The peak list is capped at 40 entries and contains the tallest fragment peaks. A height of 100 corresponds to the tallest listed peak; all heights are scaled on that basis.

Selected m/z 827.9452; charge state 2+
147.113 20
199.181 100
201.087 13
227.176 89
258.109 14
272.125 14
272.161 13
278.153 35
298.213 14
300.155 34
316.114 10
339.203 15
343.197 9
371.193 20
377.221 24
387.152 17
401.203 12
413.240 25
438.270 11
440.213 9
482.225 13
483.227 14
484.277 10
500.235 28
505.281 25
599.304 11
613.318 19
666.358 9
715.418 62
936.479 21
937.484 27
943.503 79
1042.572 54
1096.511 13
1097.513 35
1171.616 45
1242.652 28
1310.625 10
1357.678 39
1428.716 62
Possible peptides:
- LLADAEVNNPIQVMK	0.99
Formula: C72H123N19O23S | Theoretical neutral mass: 1653.8760 Da | Error: -0.1 ppm | Matched intensity: 78% | Protein match: Putative diflavin flavoprotein A 3 (dfa3, P74373) | Organism: Synechocystis sp. | Measured neutral mass: 1653.876 Da | Order not shown by the fragments: P10-I11
Peak annotations: 147.113: y(1); 278.153: y(2); 377.221: y(3); 505.281: y(4); 715.418: y(6); 943.503: y(8); 1042.572: y(9); 1171.616: y(10); 1242.652: y(11); 1357.678: y(12); 1428.716: y(13); 227.176: b(2); 298.213: b(3); 413.240: b(4); 484.277: b(5); 613.318: b(6); 199.181: a(2); 201.087: int. AE; 258.109: int. ADA; 300.155: int. LAD; 316.114: int. DAE; 339.203: int. PIQ; 371.193: int. LADA; 387.152: int. ADAE; 438.270: int. PIQV

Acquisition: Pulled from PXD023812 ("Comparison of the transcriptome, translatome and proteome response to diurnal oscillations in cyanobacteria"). In terms of species, the sample is from Synechocystis sp. PCC 6803 substr. GT-I. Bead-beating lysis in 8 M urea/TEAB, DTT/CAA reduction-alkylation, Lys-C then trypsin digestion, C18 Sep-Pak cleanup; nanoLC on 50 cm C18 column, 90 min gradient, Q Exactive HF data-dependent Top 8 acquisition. Recorded for this sample: strain: PCC 6803 substrain GT-I; material: cells; medium: BG-11; setting: turbidostat photobioreactor, artificial day-night light regime, 7% CO2. Proteins were subjected to digestion with trypsin. Measured on Q Exactive HF (HCD).